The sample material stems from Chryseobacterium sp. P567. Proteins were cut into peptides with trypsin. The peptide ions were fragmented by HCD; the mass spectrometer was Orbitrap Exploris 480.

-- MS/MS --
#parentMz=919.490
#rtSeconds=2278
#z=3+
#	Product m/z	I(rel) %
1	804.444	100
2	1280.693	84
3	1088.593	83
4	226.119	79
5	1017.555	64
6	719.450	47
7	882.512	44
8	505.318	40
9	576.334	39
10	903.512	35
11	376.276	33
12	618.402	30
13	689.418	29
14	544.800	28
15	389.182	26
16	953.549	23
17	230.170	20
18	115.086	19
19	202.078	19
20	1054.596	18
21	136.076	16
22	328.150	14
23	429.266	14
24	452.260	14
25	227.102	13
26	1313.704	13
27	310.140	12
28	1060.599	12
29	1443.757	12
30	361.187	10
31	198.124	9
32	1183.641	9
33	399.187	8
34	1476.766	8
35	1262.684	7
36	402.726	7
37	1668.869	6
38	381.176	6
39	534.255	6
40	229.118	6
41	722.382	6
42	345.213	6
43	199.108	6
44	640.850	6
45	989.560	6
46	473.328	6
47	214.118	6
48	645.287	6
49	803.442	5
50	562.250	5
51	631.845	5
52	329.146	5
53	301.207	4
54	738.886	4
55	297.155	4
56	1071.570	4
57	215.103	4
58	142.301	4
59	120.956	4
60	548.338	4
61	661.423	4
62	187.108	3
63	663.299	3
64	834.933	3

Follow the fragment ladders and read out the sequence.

With m/z 919.490 and charge 3+, the precursor has a neutral mass of 2755.448 Da.

y ions: C-terminus first, starting mass water plus a proton (19.018):
y1 376.276: +357.258 = K(+229.16)
y2 505.318: +129.042 = E
y3 618.402: +113.084 = L/I
y4 719.450: +101.048 = T
y5 882.512: +163.062 = Y
y6 953.549: +71.037 = A
y7 1054.596: +101.047 = T
y8 1183.641: +129.045 = E
y9 1280.693: +97.052 = P
y10 1443.757: +163.064 = Y
y12 1668.869: +225.112 = a gap, perhaps P + Q
What is left from the last y ion to MH+: 1087.59 = a gap that this step does not resolve

b series, reading in from the N-terminus, initial value a proton (1.007):
b1 301.207: +300.200 = A with the terminal +229.16
b? 429.266: +128.059 = a gap, perhaps Q, or A + G
b? 576.334: +147.068 = F
b? 689.418: +113.084 = L/I
b? 804.444: +115.026 = D
b? 903.512: +99.068 = V
b? 1017.555: +114.043 = N
b? 1088.593: +71.038 = A
b? 1313.704: +225.111 = a gap, perhaps P + Q
b? 1476.766: +163.062 = Y

So far the sequence reads [TMT6plex]-A[128.059 Da]FLDVNA[225.111 Da]YPETAYTLEK[TMT6plex], with masses in place of the unread parts. L = Leu or Ile.

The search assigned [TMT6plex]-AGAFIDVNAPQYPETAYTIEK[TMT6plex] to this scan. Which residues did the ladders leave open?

128.059 Da is GA, whose residues add up to 128.059.
225.111 Da is PQ, whose residues add up to 225.111.
The peptide's calculated mass is 2755.447 Da.

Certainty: confident, 99%
Identified fragments:
376.276,y1 +K[TMT6plex]
505.318,y2 +E
618.402,y3 +I
719.450,y4 +T
882.512,y5 +Y
953.549,y6 +A
1054.596,y7 +T
1183.641,y8 +E
1280.693,y9 +P
640.850,y9++
1443.757,y10 +Y
722.382,y10++
1668.869,y12 +PQ
834.933,y12++
301.207,b1 +[TMT6plex]-A
429.266,b3 +GA
576.334,b4 +F
689.418,b5 +I
804.444,b6 +D
903.512,b7 +V
1017.555,b8 +N
1088.593,b9 +A
1313.704,b11 +PQ
1476.766,b12 +Y
1262.684,y9-H2O
631.845,y9-H2O++
1071.570,b9-NH3
548.338,a4
661.423,a5
989.560,a8
1060.599,a9
187.108,internal DV-CO
198.124,internal PQ-CO
199.108,internal PE-CO
214.118,internal VN
215.103,internal DV
226.119,internal PQ
227.102,internal PE
229.118,internal ID
297.155,internal APQ
310.140,internal PET-H2O
328.150,internal PET
329.146,internal DVN
389.182,internal PQY
399.187,internal PETA
562.250,internal PETAY
663.299,internal PETAYT
136.076,immonium Y
230.170,tag ion